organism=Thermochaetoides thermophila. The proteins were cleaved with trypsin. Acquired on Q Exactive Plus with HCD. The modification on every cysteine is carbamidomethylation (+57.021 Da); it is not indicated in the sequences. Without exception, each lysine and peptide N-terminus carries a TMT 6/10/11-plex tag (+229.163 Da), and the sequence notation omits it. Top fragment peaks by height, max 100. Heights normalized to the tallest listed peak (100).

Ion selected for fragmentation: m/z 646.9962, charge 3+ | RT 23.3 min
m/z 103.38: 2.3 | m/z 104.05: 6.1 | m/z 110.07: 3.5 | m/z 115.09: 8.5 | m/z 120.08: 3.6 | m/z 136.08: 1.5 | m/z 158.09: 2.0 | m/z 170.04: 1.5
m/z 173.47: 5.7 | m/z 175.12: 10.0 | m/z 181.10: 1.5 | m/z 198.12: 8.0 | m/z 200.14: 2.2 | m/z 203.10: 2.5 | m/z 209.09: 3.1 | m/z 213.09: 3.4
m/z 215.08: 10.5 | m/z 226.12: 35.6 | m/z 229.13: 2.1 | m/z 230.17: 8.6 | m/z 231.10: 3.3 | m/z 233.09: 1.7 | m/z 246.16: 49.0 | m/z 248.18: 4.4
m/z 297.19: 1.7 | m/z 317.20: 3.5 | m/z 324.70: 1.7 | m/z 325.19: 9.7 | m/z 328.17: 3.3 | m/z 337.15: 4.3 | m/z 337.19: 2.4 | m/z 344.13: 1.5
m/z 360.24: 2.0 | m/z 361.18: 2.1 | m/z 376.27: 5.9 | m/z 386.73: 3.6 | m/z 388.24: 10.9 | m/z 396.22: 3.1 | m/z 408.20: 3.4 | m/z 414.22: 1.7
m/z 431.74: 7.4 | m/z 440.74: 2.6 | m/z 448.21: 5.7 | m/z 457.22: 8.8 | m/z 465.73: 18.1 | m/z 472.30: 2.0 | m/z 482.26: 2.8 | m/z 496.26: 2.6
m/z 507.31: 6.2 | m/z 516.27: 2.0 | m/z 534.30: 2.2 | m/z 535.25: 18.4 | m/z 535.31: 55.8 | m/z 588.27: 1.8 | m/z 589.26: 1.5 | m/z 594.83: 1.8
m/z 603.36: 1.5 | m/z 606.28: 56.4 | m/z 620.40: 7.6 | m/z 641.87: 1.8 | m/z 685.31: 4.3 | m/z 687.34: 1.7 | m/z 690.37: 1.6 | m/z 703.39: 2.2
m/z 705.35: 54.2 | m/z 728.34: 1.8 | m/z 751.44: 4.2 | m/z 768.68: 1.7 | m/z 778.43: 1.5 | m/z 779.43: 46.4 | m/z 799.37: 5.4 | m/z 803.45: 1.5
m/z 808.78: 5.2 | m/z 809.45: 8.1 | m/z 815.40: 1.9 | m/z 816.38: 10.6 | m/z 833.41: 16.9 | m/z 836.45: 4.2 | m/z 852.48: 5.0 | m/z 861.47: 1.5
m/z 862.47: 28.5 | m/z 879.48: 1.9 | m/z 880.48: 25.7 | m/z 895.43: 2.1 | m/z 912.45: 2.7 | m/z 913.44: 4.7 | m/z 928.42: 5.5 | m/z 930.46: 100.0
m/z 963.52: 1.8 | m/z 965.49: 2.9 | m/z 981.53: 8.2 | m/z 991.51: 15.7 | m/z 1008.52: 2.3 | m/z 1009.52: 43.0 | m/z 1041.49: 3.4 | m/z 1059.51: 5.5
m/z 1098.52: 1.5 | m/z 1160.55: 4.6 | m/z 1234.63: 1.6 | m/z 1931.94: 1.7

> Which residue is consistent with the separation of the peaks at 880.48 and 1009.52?
Between the peaks lies a gap of 129.04, matching glutamate (E), for which the residue mass is 129.04.

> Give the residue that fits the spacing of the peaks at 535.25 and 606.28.
The step is 71.03; alanine (A) has residue mass 71.04 and matches it.

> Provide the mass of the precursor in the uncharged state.
Using (m/z − 1.00728) × 3, the mass is 1937.967 Da.

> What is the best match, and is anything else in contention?
SAFLMTEPQVASSDAR
P(correct): 0.99

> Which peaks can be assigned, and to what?
104.05  Imm-M
120.08  Imm-F
158.09  y1-NH3
175.12  y1
181.10  y3^2
198.12  int PQ-CO
203.10  int TE-CO
213.09  int TE-H2O
215.08  int MT-H2O
226.12  int PQ
229.13  y2-NH3
230.17  cleaved tag
231.10  int TE
233.09  int MT
246.16  y2
317.20  b1
325.19  int PQV
360.24  a2
361.18  y3
388.24  b2
396.22  int PQVA
408.20  y8-H2O^2
448.21  y4
457.22  y9-NH3^2
465.73  y9^2
507.31  a3
535.25  y5
535.31  b3
588.27  y6-H2O
589.26  y6-NH3
606.28  y6
687.34  y7-H2O
705.35  y7
751.44  a5
779.43  b5
815.40  y8-H2O
816.38  y8-NH3
833.41  y8
852.48  a6
862.47  b6-H2O
880.48  b6
912.45  y9-H2O
913.44  y9-NH3
930.46  y9
981.53  a7
991.51  b7-H2O
1009.52  b7
1041.49  y10-H2O
1059.51  y10
1160.55  y11
1234.63  b9

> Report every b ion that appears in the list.
b1, b2, b3, b5, b6, b7 and b9.

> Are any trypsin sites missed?
No missed sites.